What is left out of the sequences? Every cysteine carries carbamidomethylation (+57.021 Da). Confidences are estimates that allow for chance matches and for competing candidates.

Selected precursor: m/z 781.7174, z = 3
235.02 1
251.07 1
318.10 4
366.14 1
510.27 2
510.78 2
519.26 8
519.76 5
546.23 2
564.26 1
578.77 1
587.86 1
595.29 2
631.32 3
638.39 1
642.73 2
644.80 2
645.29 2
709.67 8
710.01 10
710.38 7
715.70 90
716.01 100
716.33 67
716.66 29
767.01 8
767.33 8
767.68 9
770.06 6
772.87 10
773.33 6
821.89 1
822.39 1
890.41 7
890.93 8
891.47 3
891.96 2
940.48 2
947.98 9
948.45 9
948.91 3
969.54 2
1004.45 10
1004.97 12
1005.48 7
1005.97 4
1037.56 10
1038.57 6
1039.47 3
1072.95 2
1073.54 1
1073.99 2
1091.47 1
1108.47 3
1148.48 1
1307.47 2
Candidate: TPHLDHYFASHPHTALQASGR, probable, 90%
Modifications: none | Monoisotopic mass: 2342.1305 Da | Precursor mass error: -0.0 ppm | Matched intensity: 34% | Protein match: 2,3-bisphosphoglycerate-independent phosphoglycerate mutase (gpmI, A0A1E7YQE3) | Protein positions: 31-51 | Measured neutral mass: 2342.130 Da | Order not fixed by the main ion series: T1-P2, H6-H11, P12-R21
Interpreted peaks:
- y10+, 1037.56
- y10++, 519.26
- y16++, 890.93
- y17++, 947.98
- y18++, 1004.97
- y19+++, 716.01
- y10-H2O++, 510.27
- b3-H2O+, 318.10
- b11-H2O++, 644.80
- y19-H2O+++ or y19-NH3+++, 710.01
- y10+ M+1, 1038.57

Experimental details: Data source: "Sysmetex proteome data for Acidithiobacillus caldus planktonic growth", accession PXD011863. The sample originates from Acidithiobacillus caldus. Part of a biomining project studying planktonic and mineral-attached (biofilm) cells of acidophilic bacteria during chalcopyrite bioleaching, alone or in combinations and inoculation orders. This dataset holds proteomes of planktonic Acidithiobacillus caldus cells. The sample: material: planktonic cells. Digestion protease: trypsin. The spectra were recorded on LTQ Orbitrap Elite. Fragment tolerance: 0.5 m/z.